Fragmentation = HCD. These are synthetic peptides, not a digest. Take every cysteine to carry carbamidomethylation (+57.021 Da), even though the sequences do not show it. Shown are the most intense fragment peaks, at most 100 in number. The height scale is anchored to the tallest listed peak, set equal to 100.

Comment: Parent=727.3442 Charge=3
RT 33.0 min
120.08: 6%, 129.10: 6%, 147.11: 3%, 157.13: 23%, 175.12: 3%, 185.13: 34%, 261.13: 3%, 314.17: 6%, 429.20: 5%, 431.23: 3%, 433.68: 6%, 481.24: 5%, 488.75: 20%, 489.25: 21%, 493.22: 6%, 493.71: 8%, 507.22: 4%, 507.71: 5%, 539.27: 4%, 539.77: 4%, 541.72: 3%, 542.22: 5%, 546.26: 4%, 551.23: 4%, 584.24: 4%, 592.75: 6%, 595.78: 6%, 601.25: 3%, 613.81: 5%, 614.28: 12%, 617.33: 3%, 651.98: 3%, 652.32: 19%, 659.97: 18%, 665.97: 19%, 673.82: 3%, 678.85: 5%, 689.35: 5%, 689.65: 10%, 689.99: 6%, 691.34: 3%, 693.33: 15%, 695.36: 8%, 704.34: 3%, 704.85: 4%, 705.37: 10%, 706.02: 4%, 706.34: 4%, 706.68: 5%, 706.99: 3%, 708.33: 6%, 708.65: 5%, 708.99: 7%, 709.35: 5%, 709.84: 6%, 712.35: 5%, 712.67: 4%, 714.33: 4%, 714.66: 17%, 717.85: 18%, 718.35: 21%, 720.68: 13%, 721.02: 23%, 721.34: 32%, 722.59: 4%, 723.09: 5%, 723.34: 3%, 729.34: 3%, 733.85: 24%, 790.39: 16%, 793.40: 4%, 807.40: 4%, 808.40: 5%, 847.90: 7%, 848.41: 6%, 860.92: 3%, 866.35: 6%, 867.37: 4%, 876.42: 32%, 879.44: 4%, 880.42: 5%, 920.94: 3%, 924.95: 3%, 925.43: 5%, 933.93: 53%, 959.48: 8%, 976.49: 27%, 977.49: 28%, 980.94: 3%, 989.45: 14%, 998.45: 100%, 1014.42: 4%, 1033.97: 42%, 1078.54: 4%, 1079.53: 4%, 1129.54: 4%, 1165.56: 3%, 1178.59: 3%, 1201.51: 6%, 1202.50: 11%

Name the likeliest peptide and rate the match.
#1 LAEDGDLYLNDYCHRGLR (prob. 0.99)

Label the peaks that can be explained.
175.12 y1+, 481.24 y7++, 595.78 y9++, 652.32 y10++, 733.85 y11++, 790.39 y12++, 847.90 y13++, 876.42 y14++, 933.93 y15++, 998.45 y16++, 665.97 y16+++, 1033.97 y17++, 689.65 y17+++, 185.13 b2+, 314.17 b3+, 429.20 b4+, 601.25 b6+, 714.33 b7+, 989.45 y16-H2O++, 157.13 a2+, 721.34 prec-H2O+++